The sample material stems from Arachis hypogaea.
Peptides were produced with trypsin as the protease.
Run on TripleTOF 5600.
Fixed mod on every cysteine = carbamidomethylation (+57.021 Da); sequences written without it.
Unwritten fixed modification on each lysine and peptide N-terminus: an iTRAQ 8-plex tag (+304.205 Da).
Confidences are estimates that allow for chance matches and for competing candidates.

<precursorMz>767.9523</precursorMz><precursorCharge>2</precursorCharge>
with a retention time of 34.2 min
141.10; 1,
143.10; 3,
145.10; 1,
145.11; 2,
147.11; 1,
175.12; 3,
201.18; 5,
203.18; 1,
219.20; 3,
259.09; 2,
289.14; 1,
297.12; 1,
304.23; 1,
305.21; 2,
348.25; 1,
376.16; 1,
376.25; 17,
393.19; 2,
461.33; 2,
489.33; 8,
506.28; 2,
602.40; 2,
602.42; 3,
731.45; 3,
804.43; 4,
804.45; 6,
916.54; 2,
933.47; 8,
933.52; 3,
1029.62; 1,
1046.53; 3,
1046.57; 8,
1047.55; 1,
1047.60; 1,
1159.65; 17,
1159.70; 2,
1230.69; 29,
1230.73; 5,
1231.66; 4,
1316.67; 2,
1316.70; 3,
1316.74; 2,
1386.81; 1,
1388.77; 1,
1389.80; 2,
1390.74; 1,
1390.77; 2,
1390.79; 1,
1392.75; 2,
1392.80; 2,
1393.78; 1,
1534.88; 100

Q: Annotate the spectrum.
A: y1 +R at 175.12, y3 +SM at 393.19, y4 +L at 506.28, y7 +GQL at 804.45, y8 +E at 933.47, y9 +I at 1046.57, y10 +L at 1159.65, b1 +A at 376.25, b2 +L at 489.33, b3 +I at 602.42, b4 +E at 731.45, b6 +GQ at 916.54, b7 +L at 1029.62, y2-NH3 at 289.14, y3-NH3 at 376.16, a1 at 348.25, a2 at 461.33, cleaved tag at 305.21

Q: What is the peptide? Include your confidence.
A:
1. ALIEGQLLSMR: 0.99

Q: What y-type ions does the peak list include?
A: y1, y3, y4, y7, y8, y9 and y10.

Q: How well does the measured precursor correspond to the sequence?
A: Using the theoretical m/z of 767.9501, one obtains an error of +2.9 ppm.

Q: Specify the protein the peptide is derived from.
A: Xylulose kinase (Ahy_A07g033302, A0A445C8W8), residues 427 to 437 (other genes whose proteins hold it: 1).

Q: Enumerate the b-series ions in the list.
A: b1, b2, b3, b4, b6 and b7.